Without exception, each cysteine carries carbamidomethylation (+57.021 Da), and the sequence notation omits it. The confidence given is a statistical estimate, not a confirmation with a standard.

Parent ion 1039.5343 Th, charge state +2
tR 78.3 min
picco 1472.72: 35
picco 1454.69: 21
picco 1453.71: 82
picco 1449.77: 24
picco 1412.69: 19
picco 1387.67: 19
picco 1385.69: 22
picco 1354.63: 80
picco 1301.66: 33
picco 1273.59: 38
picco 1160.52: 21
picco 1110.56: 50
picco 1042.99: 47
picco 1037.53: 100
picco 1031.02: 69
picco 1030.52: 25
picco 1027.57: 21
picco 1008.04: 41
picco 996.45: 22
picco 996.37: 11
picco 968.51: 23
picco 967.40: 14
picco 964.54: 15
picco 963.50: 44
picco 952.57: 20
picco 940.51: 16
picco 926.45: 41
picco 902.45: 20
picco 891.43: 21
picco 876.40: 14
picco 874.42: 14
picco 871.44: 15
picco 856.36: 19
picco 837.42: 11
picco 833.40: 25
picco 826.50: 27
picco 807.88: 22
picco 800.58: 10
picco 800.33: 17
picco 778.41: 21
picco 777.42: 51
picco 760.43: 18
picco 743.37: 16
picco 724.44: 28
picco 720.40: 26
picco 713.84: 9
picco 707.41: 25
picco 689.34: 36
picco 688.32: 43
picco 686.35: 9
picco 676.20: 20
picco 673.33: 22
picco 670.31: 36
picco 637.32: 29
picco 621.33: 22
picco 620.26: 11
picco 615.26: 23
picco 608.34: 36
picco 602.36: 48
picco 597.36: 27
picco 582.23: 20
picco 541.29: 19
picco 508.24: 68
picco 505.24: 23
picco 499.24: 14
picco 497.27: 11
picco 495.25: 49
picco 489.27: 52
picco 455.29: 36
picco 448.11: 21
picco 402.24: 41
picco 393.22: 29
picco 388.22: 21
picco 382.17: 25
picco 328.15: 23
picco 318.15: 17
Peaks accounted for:
y3: 393.22
y4: 508.24
y6: 720.40
y7: 777.42
y8: 963.50
y9: 1110.56
y11: 1354.63
y12: 1453.71
y17²⁺: 926.45
b8: 724.44
b10: 968.51
b12: 1301.66
b6-NH3: 495.25
b7-NH3: 608.34
b8-NH3: 707.41
a10: 940.51
precursor-H2O²⁺: 1030.52
precursor-NH3²⁺: 1031.02
Assignment: ILGGNGLVDEFWGLVDVM[+15.9949]K
ID confidence: confident, 99%
Could also be: nothing close
Calculated mass: 2077.0554 Da
Explained intensity: 35%

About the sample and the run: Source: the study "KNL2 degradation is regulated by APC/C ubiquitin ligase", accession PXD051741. Biological source: Arabidopsis thaliana. Recorded for this sample: extract: IgG bead affinity purification, in-gel tryptic digest. The proteins were cleaved with trypsin. Data acquired on maXis.